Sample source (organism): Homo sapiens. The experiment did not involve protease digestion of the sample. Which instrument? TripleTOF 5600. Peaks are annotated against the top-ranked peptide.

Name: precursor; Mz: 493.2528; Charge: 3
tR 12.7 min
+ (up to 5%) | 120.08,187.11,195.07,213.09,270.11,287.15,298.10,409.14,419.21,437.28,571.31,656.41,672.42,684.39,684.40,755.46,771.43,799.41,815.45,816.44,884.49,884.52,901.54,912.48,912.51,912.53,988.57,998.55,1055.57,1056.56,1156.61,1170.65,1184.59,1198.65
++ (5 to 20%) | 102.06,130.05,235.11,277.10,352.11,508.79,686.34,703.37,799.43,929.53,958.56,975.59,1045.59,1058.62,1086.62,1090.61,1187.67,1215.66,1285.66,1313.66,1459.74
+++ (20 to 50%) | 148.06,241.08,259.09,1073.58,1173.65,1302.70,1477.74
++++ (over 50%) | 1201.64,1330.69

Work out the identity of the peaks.
m/z 148.06: y1
m/z 277.10: y2
m/z 1215.66: y11
m/z 419.21: b3
m/z 703.37: b6
m/z 816.44: b7
m/z 929.53: b8
m/z 508.79: b9^2
m/z 1073.58: b10
m/z 1201.64: b11
m/z 1330.69: b12
m/z 130.05: y1-H2O
m/z 259.09: y2-H2O
m/z 686.34: b6-NH3
m/z 799.41: b7-NH3
m/z 912.51: b8-NH3
m/z 998.55: b9-H2O
m/z 1055.57: b10-H2O
m/z 1056.56: b10-NH3
m/z 1313.66: b12-NH3
m/z 235.11: a2
m/z 901.54: a8
m/z 1045.59: a10
m/z 1173.65: a11
m/z 1302.70: a12
m/z 1477.74: p
m/z 120.08: Imm-F

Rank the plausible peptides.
{"DFRGARILSGQEE": "confident"}

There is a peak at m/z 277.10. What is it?
The signal at m/z 277.10 is annotated y2: the last 2 residues (EE), charge 1+.

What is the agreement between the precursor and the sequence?
+3.0 ppm, based on a calculated m/z of 493.2513.